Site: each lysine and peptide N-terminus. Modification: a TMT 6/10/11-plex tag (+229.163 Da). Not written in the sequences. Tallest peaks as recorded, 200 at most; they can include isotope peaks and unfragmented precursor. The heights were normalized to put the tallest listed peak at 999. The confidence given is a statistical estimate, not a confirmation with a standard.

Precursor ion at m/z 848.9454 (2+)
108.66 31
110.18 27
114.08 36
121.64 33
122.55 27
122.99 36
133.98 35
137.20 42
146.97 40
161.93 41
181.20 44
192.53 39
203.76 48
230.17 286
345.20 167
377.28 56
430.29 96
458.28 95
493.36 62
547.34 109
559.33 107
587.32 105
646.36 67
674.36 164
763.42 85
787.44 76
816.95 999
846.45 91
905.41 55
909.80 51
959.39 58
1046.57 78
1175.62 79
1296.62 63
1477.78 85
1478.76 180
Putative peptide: DIESLM[Oxidation]SEGNK
Estimated confidence: 99%
Monoisotopic mass: 1695.8755 Da
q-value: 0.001
Observed mass: 1695.876 Da
Marked peaks: y3 +GNK (547.34); y5 +SE (763.42); b1 +D (345.20); b2 +I (458.28); b3 +E (587.32); b4 +S (674.36); b5 +L (787.44); y6-CH4SO (846.45); y8-CH4SO (1046.57); y9-CH4SO (1175.62); a2 (430.29); a3 (559.33); a4 (646.36); precursor-CH4SO 2+ (816.95); intact tag (230.17)

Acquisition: Sample species: Canis lupus familiaris. Sample conditions: strain: MDCK-II. Digestion of the proteins employed trypsin. MS used: Orbitrap Fusion Lumos.